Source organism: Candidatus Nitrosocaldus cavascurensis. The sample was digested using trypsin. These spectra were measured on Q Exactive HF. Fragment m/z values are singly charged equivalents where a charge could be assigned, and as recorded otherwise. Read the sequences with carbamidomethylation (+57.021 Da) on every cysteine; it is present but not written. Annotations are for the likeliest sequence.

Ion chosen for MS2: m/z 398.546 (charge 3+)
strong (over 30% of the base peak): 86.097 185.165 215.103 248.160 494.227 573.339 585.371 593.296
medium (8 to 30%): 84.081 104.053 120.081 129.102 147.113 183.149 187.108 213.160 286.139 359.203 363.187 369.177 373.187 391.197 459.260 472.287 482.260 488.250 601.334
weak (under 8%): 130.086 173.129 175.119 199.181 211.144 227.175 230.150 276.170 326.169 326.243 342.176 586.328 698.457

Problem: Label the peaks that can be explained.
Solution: 86.097 [imm(L/I)], 185.165 [LV-CO internal], 248.160 [y2], 494.227 [y4], 573.339 [a5], 593.296 [y5], 213.160 [LV internal], 363.187 [y3], 601.334 [b5], 391.197 [b3], 129.102 [y1-H2O], 488.250 [b4], 120.081 [imm(F)], 147.113 [y1], 84.081 [imm(K-NH3)], 373.187 [b3-H2O], 183.149 [PL-CO internal], 104.053 [imm(M)], 230.150 [y2-H2O], 130.086 [y1-NH3], 326.169 [DPL internal], 276.170 [b2], 211.144 [PL internal]

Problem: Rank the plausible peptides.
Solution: FKDPLVMDTK
Confidence: 99%
Competing matches: none